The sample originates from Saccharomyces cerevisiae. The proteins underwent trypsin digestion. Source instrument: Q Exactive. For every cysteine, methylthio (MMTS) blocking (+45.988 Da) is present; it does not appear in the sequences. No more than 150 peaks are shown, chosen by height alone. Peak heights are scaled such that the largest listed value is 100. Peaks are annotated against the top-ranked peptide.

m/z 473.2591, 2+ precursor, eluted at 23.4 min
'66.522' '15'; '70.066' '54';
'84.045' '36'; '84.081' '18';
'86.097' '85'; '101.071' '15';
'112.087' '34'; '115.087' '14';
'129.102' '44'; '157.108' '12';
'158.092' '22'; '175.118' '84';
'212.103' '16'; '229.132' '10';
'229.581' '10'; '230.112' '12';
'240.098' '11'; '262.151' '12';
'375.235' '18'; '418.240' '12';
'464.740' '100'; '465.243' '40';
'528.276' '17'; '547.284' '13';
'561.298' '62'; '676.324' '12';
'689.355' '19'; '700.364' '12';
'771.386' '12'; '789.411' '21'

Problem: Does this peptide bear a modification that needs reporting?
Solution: No reportable modification.

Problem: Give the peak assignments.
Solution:
* 464.740 = parent-NH3++
* 86.097 = Imm-L/I
* 175.118 = y1+
* 465.243 = parent-NH3++ isotope
* 84.045 = Imm-E-H2O
* 112.087 = Imm-R-NH3
* 158.092 = y1-NH3+
* 789.411 = y7+
* 528.276 = b4+
* 547.284 = y5+
* 418.240 = y4+
* 700.364 = b6+
* 157.108 = y1-H2O+
* 771.386 = b7+
* 676.324 = y6+
* 229.132 = y2-NH3+

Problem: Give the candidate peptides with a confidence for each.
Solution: RLEEATAR (0.99)

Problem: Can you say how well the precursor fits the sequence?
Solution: Theory gives m/z 473.2592; the error is then -0.3 ppm.

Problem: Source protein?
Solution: Adenylyl cyclase-associated protein (SRV2, P17555), residues 19 to 26.

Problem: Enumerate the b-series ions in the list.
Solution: b4, b6 and b7.

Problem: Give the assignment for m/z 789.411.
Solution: m/z 789.411: y7+, the last 7 residues (LEEATAR), charge 1+.